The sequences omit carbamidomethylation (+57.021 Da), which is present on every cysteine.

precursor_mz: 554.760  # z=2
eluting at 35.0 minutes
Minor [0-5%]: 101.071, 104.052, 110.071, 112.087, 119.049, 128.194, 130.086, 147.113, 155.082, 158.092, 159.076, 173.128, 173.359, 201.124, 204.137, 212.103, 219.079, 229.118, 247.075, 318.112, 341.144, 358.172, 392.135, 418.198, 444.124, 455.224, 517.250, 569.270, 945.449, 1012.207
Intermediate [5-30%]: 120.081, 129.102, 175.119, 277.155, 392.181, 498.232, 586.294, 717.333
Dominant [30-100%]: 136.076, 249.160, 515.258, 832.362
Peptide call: YIDMAPGGER
How sure: confident, 99%
Alternative assignments: -
PTMs: none
Calculated monoisotopic mass: 1107.5019 Da
Matched intensity: 88%
Bonds covered: 7 of 9
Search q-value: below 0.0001
Precursor neutral mass: 1107.505 Da
Residues the ladder does not order: G7-E9
Fragment ions:
y1: 175.12
y4: 418.20
y5: 515.26
y6: 586.29
y7: 717.33
y8: 832.36
y9: 945.45
b2: 277.16
b3: 392.18
y1-17: 158.09
y5-17: 498.23
y6-17: 569.27
a2: 249.16
int PG: 155.08
int ID-28: 201.12
int PGG: 212.10
int DM-28: 219.08
int ID: 229.12
int DM: 247.08
int DMA: 318.11
int PGGE: 341.14
immonium M: 104.05
immonium R-17: 112.09
immonium Y: 136.08

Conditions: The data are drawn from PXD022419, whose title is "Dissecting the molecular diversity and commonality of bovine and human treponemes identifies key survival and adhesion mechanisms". Experimental condition: material: cell pellet. Digest: trypsin. Instrument = Q Exactive.